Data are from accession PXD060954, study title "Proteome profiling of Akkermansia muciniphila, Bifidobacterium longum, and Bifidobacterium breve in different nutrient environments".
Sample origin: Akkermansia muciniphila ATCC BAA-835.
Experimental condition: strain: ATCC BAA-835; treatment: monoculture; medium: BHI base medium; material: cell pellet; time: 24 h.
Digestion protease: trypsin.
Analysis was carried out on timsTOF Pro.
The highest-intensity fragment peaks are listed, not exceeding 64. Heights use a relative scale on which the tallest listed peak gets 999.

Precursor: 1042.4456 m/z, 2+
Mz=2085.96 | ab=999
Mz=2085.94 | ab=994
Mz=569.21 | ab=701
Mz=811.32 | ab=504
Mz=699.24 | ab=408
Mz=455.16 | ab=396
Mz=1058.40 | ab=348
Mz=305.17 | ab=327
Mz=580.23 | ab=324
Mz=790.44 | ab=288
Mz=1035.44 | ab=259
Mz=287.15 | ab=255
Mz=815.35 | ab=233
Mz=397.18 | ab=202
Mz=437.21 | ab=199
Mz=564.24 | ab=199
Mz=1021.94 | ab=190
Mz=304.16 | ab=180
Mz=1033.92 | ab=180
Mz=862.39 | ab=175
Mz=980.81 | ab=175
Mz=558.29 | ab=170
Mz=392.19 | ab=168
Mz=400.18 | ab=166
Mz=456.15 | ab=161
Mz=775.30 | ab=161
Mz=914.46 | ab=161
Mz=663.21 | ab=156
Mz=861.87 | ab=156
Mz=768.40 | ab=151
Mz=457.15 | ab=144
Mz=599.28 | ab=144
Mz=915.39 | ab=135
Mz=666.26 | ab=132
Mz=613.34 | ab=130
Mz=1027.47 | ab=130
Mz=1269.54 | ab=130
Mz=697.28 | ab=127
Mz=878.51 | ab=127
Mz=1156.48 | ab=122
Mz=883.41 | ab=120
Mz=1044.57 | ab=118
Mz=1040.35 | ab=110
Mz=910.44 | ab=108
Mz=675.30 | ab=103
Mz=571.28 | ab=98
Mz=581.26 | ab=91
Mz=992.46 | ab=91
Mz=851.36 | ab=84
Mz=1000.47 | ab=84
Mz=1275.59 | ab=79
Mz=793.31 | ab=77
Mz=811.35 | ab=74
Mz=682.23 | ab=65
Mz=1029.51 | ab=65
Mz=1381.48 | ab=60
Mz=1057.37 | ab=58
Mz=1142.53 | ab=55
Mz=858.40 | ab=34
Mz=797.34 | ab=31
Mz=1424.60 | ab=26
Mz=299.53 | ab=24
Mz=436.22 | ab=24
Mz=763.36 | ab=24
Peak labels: {"y2 +ER": 304.16, "y3 +C[+47.9847]": 455.16, "y4 +N": 569.21, "y6 +LE": 811.32, "y9 +VDM": 1156.48, "y10 +I": 1269.54, "b4": 400.18, "b6 +AQ": 599.28, "b8 +DT": 815.35, "b11 +IVD": 1142.53, "y6-H2O": 793.31, "y8-NH3": 1040.35, "b6-H2O": 581.26, "b7-NH3": 697.28, "b8-H2O": 797.34, "b9-H2O": 910.44, "a6": 571.28, "prec-NH3^2+": 1033.92}
Rank 1: LNGDAQDTIVDMLENC[+47.9847]ER
Estimated probability: 0.85
Elemental formula: C81H134N24O36S2
Explained intensity: 29%
Bond coverage: 9 of 17
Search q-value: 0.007
Protein: Uncharacterized protein (Amuc_1213, B2URF3)
Location: 91-108
Precursor neutral mass: 2082.877 Da